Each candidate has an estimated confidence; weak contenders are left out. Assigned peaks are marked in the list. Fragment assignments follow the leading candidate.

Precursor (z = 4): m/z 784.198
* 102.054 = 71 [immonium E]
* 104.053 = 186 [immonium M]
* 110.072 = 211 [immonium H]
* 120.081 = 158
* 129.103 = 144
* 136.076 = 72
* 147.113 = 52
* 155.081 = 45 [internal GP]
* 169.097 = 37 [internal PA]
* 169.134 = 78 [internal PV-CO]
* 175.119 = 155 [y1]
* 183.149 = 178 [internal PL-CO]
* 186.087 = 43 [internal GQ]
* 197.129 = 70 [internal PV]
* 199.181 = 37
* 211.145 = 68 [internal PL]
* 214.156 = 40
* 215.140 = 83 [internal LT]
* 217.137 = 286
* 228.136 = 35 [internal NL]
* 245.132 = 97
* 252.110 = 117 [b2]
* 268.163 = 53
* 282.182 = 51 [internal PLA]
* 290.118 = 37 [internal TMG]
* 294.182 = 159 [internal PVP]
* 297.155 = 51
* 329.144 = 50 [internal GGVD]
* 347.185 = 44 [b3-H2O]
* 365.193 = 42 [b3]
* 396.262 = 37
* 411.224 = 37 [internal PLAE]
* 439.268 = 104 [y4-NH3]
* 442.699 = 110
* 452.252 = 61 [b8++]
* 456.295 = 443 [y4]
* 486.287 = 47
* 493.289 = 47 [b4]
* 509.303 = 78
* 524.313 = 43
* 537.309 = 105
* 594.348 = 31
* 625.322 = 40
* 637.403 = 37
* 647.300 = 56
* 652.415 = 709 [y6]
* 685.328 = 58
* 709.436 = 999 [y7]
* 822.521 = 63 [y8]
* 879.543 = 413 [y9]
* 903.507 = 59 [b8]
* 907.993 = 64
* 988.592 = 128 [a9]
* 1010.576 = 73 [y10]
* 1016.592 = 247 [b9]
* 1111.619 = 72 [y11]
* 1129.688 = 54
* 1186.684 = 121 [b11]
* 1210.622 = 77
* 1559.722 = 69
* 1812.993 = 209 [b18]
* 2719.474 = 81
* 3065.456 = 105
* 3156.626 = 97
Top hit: HNLKPLAEIIGIGQGGVDPLTMGLGPVPAIR
Reliability: 99%
Modified residues: none
Elemental formula: C141H237N39O39S
Monoisotopic mass: 3132.7482 Da
Backbone bonds with an ion: 15 of 30
Protein: Acetyl-CoA C-acetyltransferase (atoB, A0A0B7GYD1)
Position in protein: 270-300
Order taken from the database: H1-N2, P5-E8, I10-G11, I12-D18, P19-L20, P26-V27, P28-I30

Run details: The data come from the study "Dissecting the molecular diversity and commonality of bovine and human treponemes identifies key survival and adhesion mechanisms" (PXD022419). Experimental condition: material: cell pellet. For digestion, trypsin was used. Which instrument? Q Exactive.